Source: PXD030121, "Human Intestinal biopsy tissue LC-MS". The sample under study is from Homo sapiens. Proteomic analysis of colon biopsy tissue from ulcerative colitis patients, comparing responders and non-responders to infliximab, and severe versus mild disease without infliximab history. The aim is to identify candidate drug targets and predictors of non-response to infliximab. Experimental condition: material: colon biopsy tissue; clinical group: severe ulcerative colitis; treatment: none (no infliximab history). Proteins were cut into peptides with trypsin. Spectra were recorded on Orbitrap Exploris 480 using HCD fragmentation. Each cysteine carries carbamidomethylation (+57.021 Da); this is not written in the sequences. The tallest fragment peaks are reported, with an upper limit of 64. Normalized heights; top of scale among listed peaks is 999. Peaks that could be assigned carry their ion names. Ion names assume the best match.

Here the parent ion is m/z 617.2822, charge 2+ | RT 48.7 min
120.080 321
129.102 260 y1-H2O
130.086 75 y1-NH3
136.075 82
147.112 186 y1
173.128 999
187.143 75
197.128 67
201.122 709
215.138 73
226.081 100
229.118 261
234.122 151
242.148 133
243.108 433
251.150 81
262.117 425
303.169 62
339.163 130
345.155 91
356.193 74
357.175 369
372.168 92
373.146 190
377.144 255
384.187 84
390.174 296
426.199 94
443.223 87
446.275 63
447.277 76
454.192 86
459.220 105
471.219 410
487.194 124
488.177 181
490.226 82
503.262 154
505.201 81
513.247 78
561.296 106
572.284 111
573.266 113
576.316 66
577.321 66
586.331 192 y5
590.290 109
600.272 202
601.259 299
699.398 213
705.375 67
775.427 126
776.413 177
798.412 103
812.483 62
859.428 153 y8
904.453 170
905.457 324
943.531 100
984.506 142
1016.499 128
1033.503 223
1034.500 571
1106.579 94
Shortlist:
  TDSASADPDNLK | 90%
PTMs: none; Elemental formula: C49H80N14O23; Calculated mass: 1232.5521 Da; Precursor error: -1.8 ppm; Intensity explained: 7%; Bonds covered: 3 of 11; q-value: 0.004; Protein match: Serine/threonine-protein kinase SMG1 (SMG1, Q96Q15); Residues: 32-43; Organism: Homo sapiens; Neutral mass: 1232.550 Da; Residues whose order the peaks leave open: T1-A4, S5-D7, P8-L11